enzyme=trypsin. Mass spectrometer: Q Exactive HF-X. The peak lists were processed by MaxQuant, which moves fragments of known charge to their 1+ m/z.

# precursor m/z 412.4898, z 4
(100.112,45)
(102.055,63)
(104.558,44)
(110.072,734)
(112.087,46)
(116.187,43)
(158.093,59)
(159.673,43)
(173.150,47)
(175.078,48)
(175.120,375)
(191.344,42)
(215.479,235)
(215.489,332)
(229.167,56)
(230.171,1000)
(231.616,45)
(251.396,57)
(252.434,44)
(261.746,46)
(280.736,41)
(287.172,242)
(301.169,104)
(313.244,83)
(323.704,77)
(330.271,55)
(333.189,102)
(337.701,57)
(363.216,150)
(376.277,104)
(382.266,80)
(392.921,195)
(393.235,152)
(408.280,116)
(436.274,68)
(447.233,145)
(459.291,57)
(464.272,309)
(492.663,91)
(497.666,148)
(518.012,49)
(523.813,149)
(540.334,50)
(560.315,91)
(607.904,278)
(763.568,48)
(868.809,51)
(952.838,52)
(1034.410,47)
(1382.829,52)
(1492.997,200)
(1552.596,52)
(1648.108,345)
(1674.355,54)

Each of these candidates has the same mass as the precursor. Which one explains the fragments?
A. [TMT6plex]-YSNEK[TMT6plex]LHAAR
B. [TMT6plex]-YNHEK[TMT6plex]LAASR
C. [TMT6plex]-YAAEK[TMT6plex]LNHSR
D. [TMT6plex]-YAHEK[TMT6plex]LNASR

D: [TMT6plex]-YAHEK[TMT6plex]LNASR. Counting the matched b and y ions gives 2 for A, 3 for B, 3 for C and 10 for D.

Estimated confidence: confident, 99%
Peak assignments:
y1 +R: 175.120
y3 +AS: 333.189
y4 +N: 447.233
y5 +L: 560.315
y6^2 +K[TMT6plex]: 459.291
y7^2 +E: 523.813
b1 +[TMT6plex]-Y: 393.235
b2 +A: 464.272
b3^2 +H: 301.169
b5^3 +EK[TMT6plex]: 363.216
y1-17: 158.093
a2: 436.274
E immonium: 102.055
H immonium: 110.072
R-17 immonium: 112.087
cleaved tag: 230.171